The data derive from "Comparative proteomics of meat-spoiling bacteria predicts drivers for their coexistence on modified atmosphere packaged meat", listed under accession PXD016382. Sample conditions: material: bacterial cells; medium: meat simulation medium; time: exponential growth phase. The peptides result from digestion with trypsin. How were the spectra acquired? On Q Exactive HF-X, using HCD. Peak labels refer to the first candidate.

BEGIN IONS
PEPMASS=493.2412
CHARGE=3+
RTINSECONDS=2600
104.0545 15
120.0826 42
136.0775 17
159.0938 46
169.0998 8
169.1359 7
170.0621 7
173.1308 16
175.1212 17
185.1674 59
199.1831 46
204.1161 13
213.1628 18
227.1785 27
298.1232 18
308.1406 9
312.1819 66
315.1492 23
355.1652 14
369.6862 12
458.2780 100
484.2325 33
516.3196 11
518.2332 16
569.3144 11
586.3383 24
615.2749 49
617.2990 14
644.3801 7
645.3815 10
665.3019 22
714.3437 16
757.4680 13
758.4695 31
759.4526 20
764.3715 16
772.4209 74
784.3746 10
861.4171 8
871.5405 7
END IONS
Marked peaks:
M immonium: 104.0545
F immonium: 120.0826
Y immonium: 136.0775
a2: 169.1359
y1: 175.1212
y5^2+: 308.1406
y2: 312.1819
int PAGE: 355.1652
y4: 484.2325
int PAGEY: 518.2332
y5: 615.2749
b6: 617.2990
int PAGEYF: 665.3019
y6: 714.3437
b7: 764.3715
y7: 861.4171
What it could be:
* VPAGEYFVMGDHR, 99%
Elemental formula: C66H96N18O19S | Calculated mass: 1476.6820 Da | Precursor mass error: +13.4 ppm | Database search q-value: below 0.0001 | Residues the ladder does not order: V1-Y6, G10-D11